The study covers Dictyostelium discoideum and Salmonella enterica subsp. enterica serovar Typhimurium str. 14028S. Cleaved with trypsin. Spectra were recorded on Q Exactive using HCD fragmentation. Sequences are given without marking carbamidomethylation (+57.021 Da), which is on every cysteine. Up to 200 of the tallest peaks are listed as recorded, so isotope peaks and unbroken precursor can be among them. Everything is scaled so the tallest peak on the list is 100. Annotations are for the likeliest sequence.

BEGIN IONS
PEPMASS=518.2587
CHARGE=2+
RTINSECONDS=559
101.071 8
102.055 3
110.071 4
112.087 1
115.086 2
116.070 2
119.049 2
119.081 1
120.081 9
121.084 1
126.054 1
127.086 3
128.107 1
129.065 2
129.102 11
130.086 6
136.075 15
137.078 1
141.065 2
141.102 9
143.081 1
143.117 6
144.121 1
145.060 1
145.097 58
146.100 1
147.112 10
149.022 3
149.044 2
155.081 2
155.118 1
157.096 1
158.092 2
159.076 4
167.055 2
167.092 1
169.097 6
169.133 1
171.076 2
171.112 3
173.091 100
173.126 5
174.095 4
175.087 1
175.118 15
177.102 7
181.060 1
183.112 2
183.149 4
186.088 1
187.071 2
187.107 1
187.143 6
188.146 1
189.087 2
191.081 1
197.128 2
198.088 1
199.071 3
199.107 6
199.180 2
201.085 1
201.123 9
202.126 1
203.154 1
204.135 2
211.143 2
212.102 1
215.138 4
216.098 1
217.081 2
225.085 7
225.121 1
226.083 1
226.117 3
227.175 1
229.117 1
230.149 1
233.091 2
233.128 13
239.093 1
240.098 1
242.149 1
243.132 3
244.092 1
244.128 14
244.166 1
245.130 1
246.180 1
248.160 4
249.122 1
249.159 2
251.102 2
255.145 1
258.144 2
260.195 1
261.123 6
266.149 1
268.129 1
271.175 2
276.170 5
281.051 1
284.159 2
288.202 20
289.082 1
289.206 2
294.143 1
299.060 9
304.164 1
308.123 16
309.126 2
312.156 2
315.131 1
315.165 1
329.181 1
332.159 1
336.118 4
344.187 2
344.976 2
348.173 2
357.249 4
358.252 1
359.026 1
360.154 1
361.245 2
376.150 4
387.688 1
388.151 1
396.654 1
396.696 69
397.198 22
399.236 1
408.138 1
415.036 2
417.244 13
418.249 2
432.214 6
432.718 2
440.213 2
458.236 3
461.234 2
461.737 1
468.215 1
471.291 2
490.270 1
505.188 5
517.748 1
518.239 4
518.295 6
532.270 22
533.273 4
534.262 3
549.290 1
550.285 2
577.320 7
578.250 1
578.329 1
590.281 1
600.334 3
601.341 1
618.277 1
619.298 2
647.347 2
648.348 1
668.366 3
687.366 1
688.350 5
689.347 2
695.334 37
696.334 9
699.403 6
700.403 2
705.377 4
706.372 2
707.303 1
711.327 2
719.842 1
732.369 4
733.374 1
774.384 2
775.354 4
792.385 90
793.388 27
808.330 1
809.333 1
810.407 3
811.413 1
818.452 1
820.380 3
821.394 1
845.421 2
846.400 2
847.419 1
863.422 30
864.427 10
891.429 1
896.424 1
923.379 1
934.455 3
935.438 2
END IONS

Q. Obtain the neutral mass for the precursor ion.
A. It comes to 1034.503 Da, via (m/z − 1.00728) × 2.

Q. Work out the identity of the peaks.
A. [(175.12, "y1 +R"), (288.20, "y2 +I"), (417.24, "y3 +E"), (532.27, "y4 +D"), (695.33, "y5 +Y"), (348.17, "y5++"), (792.39, "y6 +P"), (396.70, "y6++"), (863.42, "y7 +A"), (432.21, "y7++"), (934.46, "y8 +A"), (173.09, "b2 +TA"), (244.13, "b3 +A"), (158.09, "y1-NH3"), (271.18, "y2-NH3"), (399.24, "y3-H2O"), (775.35, "y6-NH3"), (387.69, "y6-H2O++"), (846.40, "y7-NH3"), (155.08, "b2-H2O"), (226.12, "b3-H2O"), (145.10, "a2"), (115.09, "int(AA-CO)"), (141.10, "int(AP-CO)"), (143.08, "int(AA)"), (169.10, "int(AP)"), (215.14, "int(EI-CO)"), (225.12, "int(EI-H2O)"), (233.13, "int(PY-CO)"), (243.13, "int(EI)"), (261.12, "int(PY)"), (332.16, "int(APY)"), (376.15, "int(PYD)"), (408.14, "int(YDE)"), (505.19, "int(PYDE)"), (618.28, "int(PYDEI)"), (102.06, "immonium E"), (112.09, "immonium R-NH3"), (136.08, "immonium Y"), (137.08, "immonium Y isotope"), (146.10, "a2 isotope"), (174.10, "b2 isotope"), (245.13, "b3 isotope"), (289.21, "y2 isotope"), (397.20, "y6++ isotope"), (418.25, "y3 isotope"), (432.72, "y7++ isotope"), (533.27, "y4 isotope"), (696.33, "y5 isotope"), (793.39, "y6 isotope"), (864.43, "y7 isotope")]

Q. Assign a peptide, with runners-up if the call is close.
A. TAAPYDEIR 99%

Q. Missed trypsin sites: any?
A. Missed sites: 0.

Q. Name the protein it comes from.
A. Right handed beta helix domain-containing protein (DDB_G0276193, Q552D1, Dictyostelium discoideum), residues 500 to 508.

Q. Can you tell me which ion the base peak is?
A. m/z 173.091 corresponds to b2, i.e. the first 2 residues (TA), charge 1+.

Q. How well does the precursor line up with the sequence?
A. The m/z calculates to 518.2589, so the error is -0.4 ppm.